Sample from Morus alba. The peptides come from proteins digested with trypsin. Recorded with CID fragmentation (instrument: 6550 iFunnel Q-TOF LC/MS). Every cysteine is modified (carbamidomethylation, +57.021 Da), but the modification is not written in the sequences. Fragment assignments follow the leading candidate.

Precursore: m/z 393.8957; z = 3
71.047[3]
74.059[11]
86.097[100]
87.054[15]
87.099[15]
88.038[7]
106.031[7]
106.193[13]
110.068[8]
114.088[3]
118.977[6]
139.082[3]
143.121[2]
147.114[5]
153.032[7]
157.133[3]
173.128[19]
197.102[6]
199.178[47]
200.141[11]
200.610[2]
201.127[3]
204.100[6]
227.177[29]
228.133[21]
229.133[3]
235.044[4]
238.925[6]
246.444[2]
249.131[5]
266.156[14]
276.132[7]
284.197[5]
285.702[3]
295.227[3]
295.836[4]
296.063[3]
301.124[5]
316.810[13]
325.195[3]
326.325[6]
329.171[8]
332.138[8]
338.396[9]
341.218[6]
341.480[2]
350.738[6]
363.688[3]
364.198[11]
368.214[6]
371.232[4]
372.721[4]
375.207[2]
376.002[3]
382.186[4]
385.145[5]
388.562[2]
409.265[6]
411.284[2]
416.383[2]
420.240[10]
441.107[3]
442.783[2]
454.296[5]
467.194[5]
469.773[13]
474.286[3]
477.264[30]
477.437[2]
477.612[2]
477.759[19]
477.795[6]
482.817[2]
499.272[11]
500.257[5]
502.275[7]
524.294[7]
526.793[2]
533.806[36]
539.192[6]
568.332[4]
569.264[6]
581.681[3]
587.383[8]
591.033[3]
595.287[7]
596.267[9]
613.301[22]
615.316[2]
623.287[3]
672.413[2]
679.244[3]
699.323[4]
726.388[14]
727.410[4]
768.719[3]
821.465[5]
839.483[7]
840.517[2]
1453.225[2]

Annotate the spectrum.
- 74.059: y1(2+)
- 86.097: imm L/I
- 87.099: imm L/I isotope
- 147.114: y1
- 199.178: a2
- 200.141: int. LN-28
- 227.177: b2
- 228.133: int. LN
- 341.218: b3
- 420.240: y7(2+)
- 454.296: b4
- 477.264: y8(2+)
- 499.272: y4
- 533.806: y9(2+)
- 595.287: y5-18
- 596.267: y5-17
- 613.301: y5
- 726.388: y6
- 821.465: y7-18
- 839.483: y7

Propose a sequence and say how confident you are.
LLNLLNTNHK (prob. 90%)

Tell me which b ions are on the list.
b2, b3 and b4.

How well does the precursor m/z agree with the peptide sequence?
The mass error is -10.1 ppm, as the calculated m/z is 393.8997.

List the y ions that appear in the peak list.
y1, y4, y5, y6, y7, y8 and y9.

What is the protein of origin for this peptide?
Importin subunit alpha (L484_006217, W9R5N1, Morus notabilis), residues 331 to 340; number of other genes with the same peptide: 2.